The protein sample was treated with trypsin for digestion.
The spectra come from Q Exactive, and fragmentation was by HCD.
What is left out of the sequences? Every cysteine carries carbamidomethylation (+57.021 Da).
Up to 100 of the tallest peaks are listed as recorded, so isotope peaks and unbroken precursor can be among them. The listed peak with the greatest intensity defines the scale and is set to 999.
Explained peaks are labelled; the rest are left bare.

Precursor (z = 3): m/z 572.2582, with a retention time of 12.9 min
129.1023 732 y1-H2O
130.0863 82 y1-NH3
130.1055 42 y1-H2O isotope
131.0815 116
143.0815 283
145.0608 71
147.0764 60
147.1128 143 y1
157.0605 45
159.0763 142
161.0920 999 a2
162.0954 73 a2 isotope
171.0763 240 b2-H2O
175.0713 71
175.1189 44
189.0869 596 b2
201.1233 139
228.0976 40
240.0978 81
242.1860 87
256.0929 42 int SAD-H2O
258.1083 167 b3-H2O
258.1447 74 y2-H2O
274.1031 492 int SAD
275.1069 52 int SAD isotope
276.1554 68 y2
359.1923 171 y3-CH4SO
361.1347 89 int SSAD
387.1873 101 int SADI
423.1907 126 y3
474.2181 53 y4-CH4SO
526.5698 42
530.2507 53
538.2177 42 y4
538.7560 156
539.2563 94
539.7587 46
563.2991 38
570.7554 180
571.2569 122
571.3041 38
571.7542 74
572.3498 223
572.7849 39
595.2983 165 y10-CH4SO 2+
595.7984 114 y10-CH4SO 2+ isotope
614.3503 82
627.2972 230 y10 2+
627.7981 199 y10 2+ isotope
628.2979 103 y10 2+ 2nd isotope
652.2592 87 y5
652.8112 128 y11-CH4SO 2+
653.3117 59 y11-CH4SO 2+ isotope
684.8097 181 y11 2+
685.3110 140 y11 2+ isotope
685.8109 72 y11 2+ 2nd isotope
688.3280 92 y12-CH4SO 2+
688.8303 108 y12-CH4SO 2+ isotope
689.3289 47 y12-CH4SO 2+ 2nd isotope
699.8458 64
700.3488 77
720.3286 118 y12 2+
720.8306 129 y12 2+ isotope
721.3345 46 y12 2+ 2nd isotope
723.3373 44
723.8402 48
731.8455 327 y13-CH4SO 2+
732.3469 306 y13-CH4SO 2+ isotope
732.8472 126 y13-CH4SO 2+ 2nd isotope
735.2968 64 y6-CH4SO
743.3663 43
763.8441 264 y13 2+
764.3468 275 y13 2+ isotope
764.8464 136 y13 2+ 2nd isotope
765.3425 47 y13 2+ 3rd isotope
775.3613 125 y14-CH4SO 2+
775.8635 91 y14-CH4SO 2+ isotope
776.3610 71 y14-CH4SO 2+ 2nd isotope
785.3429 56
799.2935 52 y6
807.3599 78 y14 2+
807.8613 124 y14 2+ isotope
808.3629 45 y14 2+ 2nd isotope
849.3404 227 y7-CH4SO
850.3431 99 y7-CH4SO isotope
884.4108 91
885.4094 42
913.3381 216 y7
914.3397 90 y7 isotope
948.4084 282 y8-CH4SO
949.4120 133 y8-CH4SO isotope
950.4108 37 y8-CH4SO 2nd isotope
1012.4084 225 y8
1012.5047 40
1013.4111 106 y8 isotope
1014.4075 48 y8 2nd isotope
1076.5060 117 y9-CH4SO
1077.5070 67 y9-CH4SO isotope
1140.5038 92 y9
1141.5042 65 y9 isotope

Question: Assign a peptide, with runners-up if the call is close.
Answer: TSSADIKVNM(ox)NDM(ox)EK (almost certain, 99%)

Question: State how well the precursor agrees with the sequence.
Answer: By calculation the m/z is 572.2589, which means an error of -1.3 ppm.

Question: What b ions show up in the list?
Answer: b2.

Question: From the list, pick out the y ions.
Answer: y1, y2, y3, y4, y5, y6, y7, y8, y9, y10, y11, y12, y13 and y14.